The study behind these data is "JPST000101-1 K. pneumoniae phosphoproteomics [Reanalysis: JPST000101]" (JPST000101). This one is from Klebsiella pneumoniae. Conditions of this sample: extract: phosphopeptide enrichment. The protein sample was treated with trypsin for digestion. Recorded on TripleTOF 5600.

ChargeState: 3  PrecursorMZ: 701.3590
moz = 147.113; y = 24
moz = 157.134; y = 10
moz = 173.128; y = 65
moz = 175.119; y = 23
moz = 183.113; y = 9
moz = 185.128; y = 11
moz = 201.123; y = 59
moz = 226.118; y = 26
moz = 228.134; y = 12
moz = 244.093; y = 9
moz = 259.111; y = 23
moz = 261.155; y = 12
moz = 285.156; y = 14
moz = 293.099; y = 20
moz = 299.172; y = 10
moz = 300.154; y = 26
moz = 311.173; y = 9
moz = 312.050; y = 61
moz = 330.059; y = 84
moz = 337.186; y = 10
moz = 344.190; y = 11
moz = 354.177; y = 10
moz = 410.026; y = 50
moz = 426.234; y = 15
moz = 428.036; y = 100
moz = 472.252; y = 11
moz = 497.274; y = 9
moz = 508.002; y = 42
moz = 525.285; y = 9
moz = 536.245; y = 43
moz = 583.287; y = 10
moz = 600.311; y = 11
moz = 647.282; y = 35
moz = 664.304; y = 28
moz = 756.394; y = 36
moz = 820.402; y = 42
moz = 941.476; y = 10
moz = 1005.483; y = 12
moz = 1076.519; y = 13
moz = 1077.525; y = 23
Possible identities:
1. SLATAAGAVAGGVAGQGVQGAM[+15.9949]NK	0.90
Mods: oxidation on M22
Formula: C86H148N28O31S
Theoretical neutral mass: 2101.0586 Da
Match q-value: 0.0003
Source protein: Outer membrane lipoprotein pcp (slyB, A0A447S904)
Position in protein: 85-108
Protein's organism: Klebsiella pneumoniae
Residues whose order the peaks leave open: S1-L2, A3-V13, G15-Q16, G17-V18, G20-M22
Fragment annotation: 147.113 -> y1 | 173.128 -> a2 | 183.113 -> b2-H2O | 201.123 -> b2 | 228.134 -> int(GAV) | 261.155 -> y2 | 285.156 -> int(QGV) | 299.172 -> int(AGAV) | 426.234 -> b5-H2O | 472.252 -> y5-CH4SO | 497.274 -> b6-H2O | 536.245 -> y5 | 600.311 -> y6-CH4SO | 647.282 -> y6-NH3 | 664.304 -> y6 | 756.394 -> y8-CH4SO | 820.402 -> y8 | 941.476 -> y10-CH4SO | 1005.483 -> y10 | 1076.519 -> y11